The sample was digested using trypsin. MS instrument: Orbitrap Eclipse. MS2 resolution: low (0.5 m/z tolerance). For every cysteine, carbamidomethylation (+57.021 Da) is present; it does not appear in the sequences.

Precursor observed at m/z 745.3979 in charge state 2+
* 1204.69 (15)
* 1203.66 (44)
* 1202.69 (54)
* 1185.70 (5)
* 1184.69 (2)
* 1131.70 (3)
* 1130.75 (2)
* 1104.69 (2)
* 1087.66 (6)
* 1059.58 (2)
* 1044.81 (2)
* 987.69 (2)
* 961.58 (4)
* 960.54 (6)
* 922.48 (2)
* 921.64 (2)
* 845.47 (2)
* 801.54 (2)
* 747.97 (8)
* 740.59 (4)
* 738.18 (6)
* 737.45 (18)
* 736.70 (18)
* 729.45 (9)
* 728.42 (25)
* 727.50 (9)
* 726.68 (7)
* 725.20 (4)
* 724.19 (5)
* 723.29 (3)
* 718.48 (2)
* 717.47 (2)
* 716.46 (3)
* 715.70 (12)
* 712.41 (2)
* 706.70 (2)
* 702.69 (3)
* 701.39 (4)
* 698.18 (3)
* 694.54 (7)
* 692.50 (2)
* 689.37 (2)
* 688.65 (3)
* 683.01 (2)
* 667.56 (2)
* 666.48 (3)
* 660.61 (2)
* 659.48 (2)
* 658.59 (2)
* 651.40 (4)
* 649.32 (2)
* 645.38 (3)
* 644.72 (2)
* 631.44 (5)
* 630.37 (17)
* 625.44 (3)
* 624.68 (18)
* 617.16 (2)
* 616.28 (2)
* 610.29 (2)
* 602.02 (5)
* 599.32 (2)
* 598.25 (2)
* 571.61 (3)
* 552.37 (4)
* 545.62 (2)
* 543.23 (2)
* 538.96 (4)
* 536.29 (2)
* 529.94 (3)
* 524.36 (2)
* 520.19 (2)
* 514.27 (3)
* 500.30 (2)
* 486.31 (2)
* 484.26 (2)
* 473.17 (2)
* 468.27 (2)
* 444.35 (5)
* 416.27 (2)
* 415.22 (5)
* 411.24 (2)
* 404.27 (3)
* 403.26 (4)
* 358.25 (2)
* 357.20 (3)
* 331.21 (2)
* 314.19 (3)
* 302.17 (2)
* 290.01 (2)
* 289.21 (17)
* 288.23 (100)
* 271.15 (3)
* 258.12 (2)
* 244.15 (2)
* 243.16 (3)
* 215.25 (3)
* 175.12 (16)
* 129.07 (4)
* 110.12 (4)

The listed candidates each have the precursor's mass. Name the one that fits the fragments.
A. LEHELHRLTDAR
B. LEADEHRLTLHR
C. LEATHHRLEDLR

Select C (LEATHHRLEDLR). The counts of b and y ions that match are 5 for A, 6 for B and 17 for C.

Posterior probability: 0.99
Peak identities: {"Imm-H": 110.12, "y1": 175.12, "a2": 215.25, "b2": 243.16, "y2": 288.23, "b3": 314.19, "y3": 403.26, "b4": 415.22, "y4-H2O": 514.27, "a5": 524.36, "b5": 552.37, "y10^2+": 624.68, "y5": 645.38, "b6": 689.37, "precursor-H2O^2+": 736.70, "b7": 845.47, "a9": 1059.58, "b9": 1087.66, "b10-H2O": 1184.69, "b10": 1202.69, "b10 isotope": 1203.66}